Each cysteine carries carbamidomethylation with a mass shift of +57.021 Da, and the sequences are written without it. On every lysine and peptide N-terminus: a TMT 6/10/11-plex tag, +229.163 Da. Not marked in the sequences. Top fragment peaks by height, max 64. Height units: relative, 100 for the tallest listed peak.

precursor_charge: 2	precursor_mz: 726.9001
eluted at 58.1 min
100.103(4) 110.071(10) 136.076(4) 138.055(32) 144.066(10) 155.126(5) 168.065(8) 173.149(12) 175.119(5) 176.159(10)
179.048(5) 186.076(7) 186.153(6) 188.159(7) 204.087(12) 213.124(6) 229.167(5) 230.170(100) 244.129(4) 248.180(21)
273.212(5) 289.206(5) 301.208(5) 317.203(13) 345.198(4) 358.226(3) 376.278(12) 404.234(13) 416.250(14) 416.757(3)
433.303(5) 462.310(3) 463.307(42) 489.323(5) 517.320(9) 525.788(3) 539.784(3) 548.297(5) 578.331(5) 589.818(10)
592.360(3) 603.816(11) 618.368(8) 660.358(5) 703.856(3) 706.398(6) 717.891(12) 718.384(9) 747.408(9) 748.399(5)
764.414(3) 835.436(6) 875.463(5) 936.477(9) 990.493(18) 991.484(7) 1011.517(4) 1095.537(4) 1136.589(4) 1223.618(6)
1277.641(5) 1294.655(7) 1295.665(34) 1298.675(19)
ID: SSLTEQDSK (high, 99%)
Modifications: only the fixed ones
Formula: C55[13C]8H107N13[15N]2O23
Theoretical neutral mass: 1451.7873 Da
Explained intensity: 45%
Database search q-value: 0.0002
Measured neutral mass: 1451.786 Da
Residues the ladder does not order: none
Peak identities: intact tag (230.170), a1 (289.206), b1 (317.203), y1 (376.278), b2 (404.234), y2 (463.307), a3 (489.323), b3 (517.320), y3 (578.331), b4 (618.368), y4 (706.398), precursor-H2O^2+ (717.891), precursor-NH3^2+ (718.384), b5 (747.408), y5 (835.436), b6 (875.463), y6 (936.477), b7 (990.493), y8 (1136.589)

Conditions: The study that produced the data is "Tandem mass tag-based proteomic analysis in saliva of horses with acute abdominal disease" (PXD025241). The sample material stems from Equus caballus. Recorded for this sample: material: saliva; mixed conditions: acute abdominal disease and healthy horses with pooled internal standard. For digestion, trypsin was used. The spectra were recorded on Q Exactive Plus.